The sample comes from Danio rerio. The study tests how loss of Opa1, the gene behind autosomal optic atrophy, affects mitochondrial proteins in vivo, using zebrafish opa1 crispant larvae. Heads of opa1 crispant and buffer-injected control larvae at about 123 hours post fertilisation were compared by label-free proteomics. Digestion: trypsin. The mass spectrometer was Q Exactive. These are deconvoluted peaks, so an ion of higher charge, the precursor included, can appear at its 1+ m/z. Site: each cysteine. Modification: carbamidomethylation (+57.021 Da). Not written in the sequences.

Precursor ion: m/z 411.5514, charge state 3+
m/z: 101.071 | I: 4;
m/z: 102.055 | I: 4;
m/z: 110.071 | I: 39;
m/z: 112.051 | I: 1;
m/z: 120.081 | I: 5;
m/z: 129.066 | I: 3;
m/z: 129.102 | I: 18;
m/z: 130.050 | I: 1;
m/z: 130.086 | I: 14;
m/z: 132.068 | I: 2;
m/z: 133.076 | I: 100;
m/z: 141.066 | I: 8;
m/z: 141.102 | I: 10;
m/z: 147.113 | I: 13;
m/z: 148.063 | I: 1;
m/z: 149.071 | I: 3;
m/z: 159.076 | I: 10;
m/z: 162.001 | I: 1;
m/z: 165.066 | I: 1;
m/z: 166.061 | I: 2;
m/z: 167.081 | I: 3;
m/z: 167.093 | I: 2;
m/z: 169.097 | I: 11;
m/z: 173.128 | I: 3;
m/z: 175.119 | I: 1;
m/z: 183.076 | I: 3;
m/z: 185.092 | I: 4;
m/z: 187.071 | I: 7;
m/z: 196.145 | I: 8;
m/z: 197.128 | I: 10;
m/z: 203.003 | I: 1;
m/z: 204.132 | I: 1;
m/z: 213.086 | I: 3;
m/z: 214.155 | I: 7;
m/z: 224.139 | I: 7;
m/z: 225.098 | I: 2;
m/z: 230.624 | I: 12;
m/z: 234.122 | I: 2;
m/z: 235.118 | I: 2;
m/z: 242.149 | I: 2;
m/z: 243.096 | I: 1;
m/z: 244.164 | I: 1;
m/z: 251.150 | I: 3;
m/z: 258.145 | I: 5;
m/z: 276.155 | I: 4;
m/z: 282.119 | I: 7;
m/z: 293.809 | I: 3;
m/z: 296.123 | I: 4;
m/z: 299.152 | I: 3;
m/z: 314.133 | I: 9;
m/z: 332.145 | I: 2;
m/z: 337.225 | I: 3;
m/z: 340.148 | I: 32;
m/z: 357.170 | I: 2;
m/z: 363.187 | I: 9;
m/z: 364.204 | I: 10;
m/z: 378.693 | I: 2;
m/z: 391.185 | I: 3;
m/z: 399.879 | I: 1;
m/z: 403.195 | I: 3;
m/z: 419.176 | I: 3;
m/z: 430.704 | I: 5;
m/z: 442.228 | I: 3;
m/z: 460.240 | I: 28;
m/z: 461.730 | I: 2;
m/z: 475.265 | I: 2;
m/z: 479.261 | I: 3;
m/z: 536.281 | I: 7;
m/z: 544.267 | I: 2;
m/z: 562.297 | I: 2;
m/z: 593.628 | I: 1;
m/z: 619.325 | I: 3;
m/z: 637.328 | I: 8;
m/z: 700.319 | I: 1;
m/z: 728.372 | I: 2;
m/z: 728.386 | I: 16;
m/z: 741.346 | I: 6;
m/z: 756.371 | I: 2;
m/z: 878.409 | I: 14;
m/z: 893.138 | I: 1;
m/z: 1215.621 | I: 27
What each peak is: 101.071 a(1); 102.055 imm. E; 110.071 imm. H; 129.102 y(1)-18; 130.086 y(1)-17; 147.113 y(1); 214.155 a(2); 224.139 b(2)-18; 230.624 y(4)(2+); 242.149 b(2); 258.145 y(2)-18; 276.155 y(2); 282.119 internal-HSG; 296.123 internal-PSE-18; 299.152 y(5)(2+); 314.133 internal-PSE; 337.225 b(3)-18; 363.187 y(3); 378.693 b(7)-17(2+); 419.176 internal-HSGH; 430.704 y(8)-18(2+); 442.228 y(4)-18; 460.240 y(4); 475.265 b(4)-17; 562.297 b(5)-17; 619.325 b(6)-17; 741.346 y(7); 756.371 b(7)-17; 878.409 y(8)
Putative peptide: QLIHSGHPSEK [secure]
Elemental formula: C53H85N17O17; Monoisotopic mass: 1231.6309 Da; Precursor mass error: +1.2 ppm; Share of listed intensity explained: 40%; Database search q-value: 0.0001; Source protein: Spectrin beta chain (sptbn1, A0AB13A3L2); Measured neutral mass: 1231.632 Da